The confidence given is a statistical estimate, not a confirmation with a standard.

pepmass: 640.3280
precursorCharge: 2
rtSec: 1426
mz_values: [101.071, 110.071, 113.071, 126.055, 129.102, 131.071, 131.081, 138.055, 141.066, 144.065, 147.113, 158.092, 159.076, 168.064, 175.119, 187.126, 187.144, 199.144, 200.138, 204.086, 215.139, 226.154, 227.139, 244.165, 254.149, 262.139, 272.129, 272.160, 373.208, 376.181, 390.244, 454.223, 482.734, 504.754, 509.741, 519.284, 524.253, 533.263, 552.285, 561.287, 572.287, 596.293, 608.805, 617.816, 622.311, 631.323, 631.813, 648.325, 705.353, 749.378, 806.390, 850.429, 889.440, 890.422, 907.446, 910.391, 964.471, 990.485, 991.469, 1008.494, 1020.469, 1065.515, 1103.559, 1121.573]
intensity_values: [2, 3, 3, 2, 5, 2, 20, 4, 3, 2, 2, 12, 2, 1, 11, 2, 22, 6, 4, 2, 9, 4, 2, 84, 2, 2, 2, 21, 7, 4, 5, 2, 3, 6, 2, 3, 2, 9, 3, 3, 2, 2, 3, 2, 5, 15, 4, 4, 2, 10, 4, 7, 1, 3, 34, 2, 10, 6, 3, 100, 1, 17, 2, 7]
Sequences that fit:
1. [+57.0215]-TLTGTTEESKR	moderate, 65%
Interpreted peaks: 131.08 a1; 158.09 y1-NH3; 159.08 b1; 175.12 y1; 187.14 int LT-CO; 215.14 int LT; 244.17 a2; 254.15 b2-H2O; 272.16 b2; 373.21 b3; 390.24 y3; 454.22 y8 2+; 504.75 y9 2+; 519.28 y4; 552.29 y10-H2O 2+; 561.29 y10 2+; 631.32 parent-H2O 2+; 631.81 parent-NH3 2+; 648.33 y5; 749.38 y6; 850.43 y7; 889.44 y8-H2O; 890.42 b8; 907.45 y8; 990.49 y9-H2O; 991.47 y9-NH3; 1008.49 y9; 1103.56 y10-H2O; 1121.57 y10

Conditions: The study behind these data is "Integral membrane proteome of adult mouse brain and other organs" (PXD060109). The sample originates from Mus musculus. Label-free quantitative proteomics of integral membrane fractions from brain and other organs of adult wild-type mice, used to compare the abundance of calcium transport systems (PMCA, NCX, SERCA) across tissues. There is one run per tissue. Recorded for this sample: genotype: wild type; material: bladder; extract: integral membrane fraction (carbonate-extracted); time: adult. The peptides come from proteins digested with trypsin.